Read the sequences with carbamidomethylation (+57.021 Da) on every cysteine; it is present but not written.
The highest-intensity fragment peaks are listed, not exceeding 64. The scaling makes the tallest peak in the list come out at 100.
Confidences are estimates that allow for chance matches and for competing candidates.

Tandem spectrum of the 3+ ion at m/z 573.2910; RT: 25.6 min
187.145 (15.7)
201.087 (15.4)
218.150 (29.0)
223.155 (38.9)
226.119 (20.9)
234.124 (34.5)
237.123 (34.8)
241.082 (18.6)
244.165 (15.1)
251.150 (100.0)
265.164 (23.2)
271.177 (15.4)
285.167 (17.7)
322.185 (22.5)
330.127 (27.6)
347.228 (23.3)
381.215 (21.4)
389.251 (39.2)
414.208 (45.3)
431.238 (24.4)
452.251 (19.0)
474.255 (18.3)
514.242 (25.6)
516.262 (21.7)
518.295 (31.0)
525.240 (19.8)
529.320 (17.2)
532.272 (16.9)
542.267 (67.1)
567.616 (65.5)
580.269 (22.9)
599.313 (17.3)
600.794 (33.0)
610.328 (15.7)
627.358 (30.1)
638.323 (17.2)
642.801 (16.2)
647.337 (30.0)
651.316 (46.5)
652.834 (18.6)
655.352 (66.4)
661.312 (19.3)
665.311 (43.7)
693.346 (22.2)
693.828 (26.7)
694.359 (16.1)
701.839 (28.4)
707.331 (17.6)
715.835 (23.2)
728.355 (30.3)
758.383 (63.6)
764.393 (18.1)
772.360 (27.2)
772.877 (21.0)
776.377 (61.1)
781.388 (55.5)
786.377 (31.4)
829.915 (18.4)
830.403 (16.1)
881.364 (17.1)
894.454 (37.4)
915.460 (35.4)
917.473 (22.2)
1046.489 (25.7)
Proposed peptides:
1. RQEQLMREEETLR - 99%
Modifications: none | Share of listed intensity explained: 42% | Bond coverage: 10 of 12 | Observed mass: 1716.851 Da
Ion assignments:
389.251,y3
518.295,y4
647.337,y5
776.377,y6
652.834,y10++
781.388,y12++
285.167,b2
414.208,b3
542.267,b4
655.352,b5
600.794,b9++
665.311,b10++
715.835,b11++
271.177,y2-NH3
915.460,y7-NH3
1046.489,y8-NH3
772.877,y12-NH3++
525.240,b4-NH3
638.323,b5-NH3
707.331,b11-NH3++
627.358,a5
567.616,precursor-NH3+++

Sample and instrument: Organism(s): Leishmania mexicana MHOM/GT/2001/U1103. Sample details: strain: MHOM/GT/2001/U1103 Cas9 T7; material: flagellar skeletons (axonemes) of promastigotes; genotype: parental (Cas9 T7); extract: detergent- and salt-insoluble flagellar skeleton fraction. The sample was digested using trypsin. MS2 spectra: HCD, acquired on Q Exactive.